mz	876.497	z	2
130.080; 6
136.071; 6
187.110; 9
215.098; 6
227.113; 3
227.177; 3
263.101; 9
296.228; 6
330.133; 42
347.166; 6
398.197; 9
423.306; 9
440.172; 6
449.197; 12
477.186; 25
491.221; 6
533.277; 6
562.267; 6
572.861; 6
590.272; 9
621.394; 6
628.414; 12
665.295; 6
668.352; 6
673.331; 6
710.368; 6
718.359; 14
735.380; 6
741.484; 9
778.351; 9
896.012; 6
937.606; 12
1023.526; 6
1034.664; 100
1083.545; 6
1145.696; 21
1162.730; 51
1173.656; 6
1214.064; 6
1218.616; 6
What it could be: {"DVDFIQPPVLLTLGPK": "secure"}
Molecular formula: C83H134N18O23
Monoisotopic mass: 1750.9869 Da
Bond coverage: 8 of 15
Taxon: Mus musculus
Neutral mass: 1750.979 Da
Peaks accounted for:
187.110: a2
215.098: b2
227.177: int. LL
263.101: int. DF
330.133: b3
449.197: a4
477.186: b4
572.861: y11-H2O++
590.272: b5
621.394: int. PPVLLT
628.414: y6
718.359: b6
741.484: y7
937.606: y9
1034.664: y10
1145.696: y11-NH3
1162.730: y11

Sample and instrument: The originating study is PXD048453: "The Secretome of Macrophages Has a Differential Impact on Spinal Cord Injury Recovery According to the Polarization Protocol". The analysed material came from Mus musculus. Sample conditions: strain: C57BL/6; material: secretome (conditioned medium) of spleen-derived macrophages; medium: RPMI with 1% penicillin-streptomycin (serum-free, 12 h conditioning). The peptides come from proteins digested with trypsin. What were the spectra measured on? TripleTOF 6600.